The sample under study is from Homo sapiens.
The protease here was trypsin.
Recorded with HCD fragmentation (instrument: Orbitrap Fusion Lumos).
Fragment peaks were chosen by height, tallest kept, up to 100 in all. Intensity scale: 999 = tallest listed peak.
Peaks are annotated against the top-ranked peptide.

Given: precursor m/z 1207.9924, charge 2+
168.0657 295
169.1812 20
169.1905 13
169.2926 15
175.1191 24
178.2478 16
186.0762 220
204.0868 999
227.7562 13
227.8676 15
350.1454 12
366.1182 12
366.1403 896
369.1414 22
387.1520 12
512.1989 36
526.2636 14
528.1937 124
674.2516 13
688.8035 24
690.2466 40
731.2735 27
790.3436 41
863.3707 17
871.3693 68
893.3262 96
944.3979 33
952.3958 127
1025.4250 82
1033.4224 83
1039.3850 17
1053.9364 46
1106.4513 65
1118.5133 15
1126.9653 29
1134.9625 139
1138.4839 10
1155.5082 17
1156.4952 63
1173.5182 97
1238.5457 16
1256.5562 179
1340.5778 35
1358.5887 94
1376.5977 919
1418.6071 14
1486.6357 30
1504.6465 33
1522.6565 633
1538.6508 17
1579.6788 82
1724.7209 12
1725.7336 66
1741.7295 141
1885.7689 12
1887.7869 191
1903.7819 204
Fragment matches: 175.12 [y1] | 526.26 [y4] | 387.15 [b3] | 369.14 [b3-H2O] | 168.07 [ox HexNAc-2H2O] | 186.08 [ox HexNAc-H2O] | 204.09 [ox HexNAc] | 366.14 [ox HexHexNAc] | 512.20 [ox HexHexNAcFuc] | 528.19 [ox Hex2HexNAc] | 688.80 [Y1++] | 790.34 [Y2++] | 863.37 [Y2+Fuc++] | 871.37 [Y3++] | 952.40 [Y4++] | 1033.42 [Y5++] | 1173.52 [Y0] | 1376.60 [Y1] | 1522.66 [Y1+Fuc] | 1579.68 [Y2] | 1725.73 [Y2+Fuc] | 1741.73 [Y3] | 1903.78 [Y4]
Peptide call: EEQFN(HexNAc3Hex3Fuc1)STYR, fairly high
Formula: C98H151N17O53
Mass error: +2.5 ppm
Share of listed intensity explained: 78%
Bonds covered: 3 of 8
From protein: Immunoglobulin heavy constant gamma 4 (IGHG4, P01861)
Species: Homo sapiens
Measured neutral mass: 2413.970 Da
Residues whose order the peaks leave open: E1-Q3, F4-N5, S6-Y8